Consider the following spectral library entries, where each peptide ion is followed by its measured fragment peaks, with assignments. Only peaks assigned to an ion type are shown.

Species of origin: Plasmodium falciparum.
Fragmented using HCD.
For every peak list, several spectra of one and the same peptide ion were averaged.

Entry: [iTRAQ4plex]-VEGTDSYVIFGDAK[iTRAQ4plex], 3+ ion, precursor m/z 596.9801
136.076 : 64 (Y immonium), 145.108 : 23 (tag ion), 173.056 : 2 (internal-GD), 177.102 : 3 (internal-FG-CO), 185.165 : 4 (internal-VI-CO)
205.097 : 4 (internal-FG), 213.160 : 2 (internal-VI), 216.182 : 5 (a(1)), 233.165 : 9 (internal-IF-CO), 244.177 : 9 (b(1))
261.160 : 3 (internal-IF), 291.215 : 55 (y(1)), 320.124 : 5 (internal-FGD), 341.188 : 2 (y(5)++), 344.242 : 1 (y(2)-H2O)
345.225 : 1 (a(2)), 362.252 : 100 (y(2)), 373.220 : 10 (b(2)), 402.246 : 6 (a(3)), 430.242 : 6 (b(3))
459.269 : 2 (y(3)-H2O), 477.280 : 15 (y(3)), 503.296 : 1 (a(4)), 513.280 : 6 (b(4)-H2O), 516.290 : 3 (y(4)-H2O)
531.289 : 7 (b(4)), 534.301 : 52 (y(4)), 628.307 : 3 (b(5)-H2O), 646.317 : 34 (b(5)), 663.356 : 2 (y(5)-H2O)
681.369 : 43 (y(5)), 705.354 : 4 (a(6)), 715.339 : 31 (b(6)-H2O), 733.349 : 42 (b(6)), 794.454 : 15 (y(6))
868.417 : 11 (a(7)), 878.401 : 25 (b(7)-H2O), 896.412 : 30 (b(7)), 967.486 : 2 (a(8)), 995.481 : 23 (b(8))
Probability correct: 0.99

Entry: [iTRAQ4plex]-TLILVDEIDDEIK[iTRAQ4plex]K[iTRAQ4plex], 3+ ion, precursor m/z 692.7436
145.109 : 47 (tag ion), 185.165 : 19 (internal-LV-CO), 187.109 : 5 (internal-VD-CO), 199.181 : 27 (internal-LI-CO), 213.161 : 12 (internal-LV)
215.104 : 18 (internal-VD), 217.083 : 9 (internal-DE-CO), 218.163 : 39 (a(1)), 227.176 : 35 (internal-LI), 245.077 : 25 (internal-DE)
246.158 : 56 (b(1)), 282.210 : 8 (y(2)++), 291.216 : 84 (y(1)), 328.188 : 14 (internal-LVD), 331.247 : 11 (a(2))
338.753 : 30 (y(3)++), 341.232 : 8 (b(2)-H2O), 344.147 : 15 (internal-VDE), 358.162 : 10 (internal-DEI), 359.242 : 94 (b(2))
394.269 : 30 (y(4)-H2O++), 403.275 : 63 (y(4)++), 444.332 : 36 (a(3)), 457.232 : 13 (internal-LVDE), 460.788 : 65 (y(5)++)
472.327 : 100 (b(3)), 473.190 : 6 (internal-DEID), 515.332 : 6 (internal-EIK[iTRAQ4plex]), 518.302 : 17 (y(6)++), 557.417 : 6 (a(4))
563.414 : 50 (y(2)), 574.844 : 23 (y(7)++), 585.411 : 58 (b(4)), 630.361 : 16 (y(8)-H2O++), 639.366 : 30 (y(8)++)
676.499 : 20 (y(3)), 684.481 : 14 (b(5)), 686.742 : 12 (parent-H2O+++), 696.880 : 28 (y(9)++), 746.413 : 31 (y(10)++)
787.531 : 6 (y(4)-H2O), 799.507 : 22 (b(6)), 802.956 : 33 (y(11)++), 805.542 : 18 (y(4)), 859.497 : 12 (y(12)++)
916.039 : 9 (y(13)++), 920.570 : 19 (y(5)), 928.550 : 11 (b(7)), 1035.596 : 28 (y(6)), 1148.681 : 9 (y(7))
1277.726 : 6 (y(8)), 1392.753 : 16 (y(9)), 1491.822 : 7 (y(10))
Probability correct: 0.99